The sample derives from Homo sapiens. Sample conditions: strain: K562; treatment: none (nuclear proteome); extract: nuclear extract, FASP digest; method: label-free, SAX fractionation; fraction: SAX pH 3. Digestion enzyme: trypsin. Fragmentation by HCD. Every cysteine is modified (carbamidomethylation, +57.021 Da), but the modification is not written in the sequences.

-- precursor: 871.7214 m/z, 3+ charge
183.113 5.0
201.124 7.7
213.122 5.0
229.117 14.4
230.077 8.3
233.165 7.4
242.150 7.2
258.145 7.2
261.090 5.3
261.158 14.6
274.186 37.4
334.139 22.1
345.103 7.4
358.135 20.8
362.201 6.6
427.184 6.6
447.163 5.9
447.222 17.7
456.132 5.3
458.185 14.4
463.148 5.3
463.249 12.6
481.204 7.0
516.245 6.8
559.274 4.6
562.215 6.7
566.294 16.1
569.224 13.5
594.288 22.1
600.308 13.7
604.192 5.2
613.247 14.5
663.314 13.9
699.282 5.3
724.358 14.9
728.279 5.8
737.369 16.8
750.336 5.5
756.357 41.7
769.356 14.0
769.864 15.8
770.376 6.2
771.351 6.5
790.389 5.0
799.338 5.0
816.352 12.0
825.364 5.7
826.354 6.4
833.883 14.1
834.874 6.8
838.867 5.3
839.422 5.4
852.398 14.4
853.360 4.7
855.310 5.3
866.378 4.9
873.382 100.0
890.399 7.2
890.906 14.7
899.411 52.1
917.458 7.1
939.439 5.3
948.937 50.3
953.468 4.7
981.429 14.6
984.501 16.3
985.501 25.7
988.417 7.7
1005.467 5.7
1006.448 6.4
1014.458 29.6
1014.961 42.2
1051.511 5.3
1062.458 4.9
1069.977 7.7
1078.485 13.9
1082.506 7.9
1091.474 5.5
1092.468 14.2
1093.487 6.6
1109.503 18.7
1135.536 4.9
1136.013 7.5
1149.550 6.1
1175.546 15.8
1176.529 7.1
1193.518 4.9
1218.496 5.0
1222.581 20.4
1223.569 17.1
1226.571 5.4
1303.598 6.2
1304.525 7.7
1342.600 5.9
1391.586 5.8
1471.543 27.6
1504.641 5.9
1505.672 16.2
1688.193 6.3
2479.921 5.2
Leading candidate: LDNN[Deamidated]QMVMESDILQEDHHTSQK
Chance of being right: 0.80
Other candidates: LDN[Deamidated]NQMVMESDILQEDHHTSQK - 0.15
Protein's organism: Homo sapiens
Neutral mass: 2612.142 Da
Interpreted peaks for the first candidate:
a2 201.124
b2 229.117
y2-NH3 258.145
int. DNN[Deamidated] 345.103
int. NN[Deamidated]Q 358.135
y3 362.201
b4 458.185
int. MESD 463.148
y4 463.249
b5-NH3 569.224
y5 600.308
b6-H2O 699.282
y6 737.369
y13^2+ 769.356
y13^2+ 13C 769.864
b7-NH3 799.338
b7 816.352
y14-NH3^2+ 825.364
y14^2+ 833.883
y7 852.398
y15-H2O^2+ 890.399
y15-NH3^2+ 890.906
y15^2+ 899.411
y16^2+ 948.937
y8 981.429
y17-H2O^2+ 1005.467
y17^2+ 1014.458
y17^2+ 13C 1014.961
y18-NH3^2+ 1069.977
y18^2+ 1078.485
y9-H2O 1091.474
y9-NH3 1092.468
y9 1109.503
y19^2+ 1136.013
y10 1222.581
b12 1391.586
b13 1504.641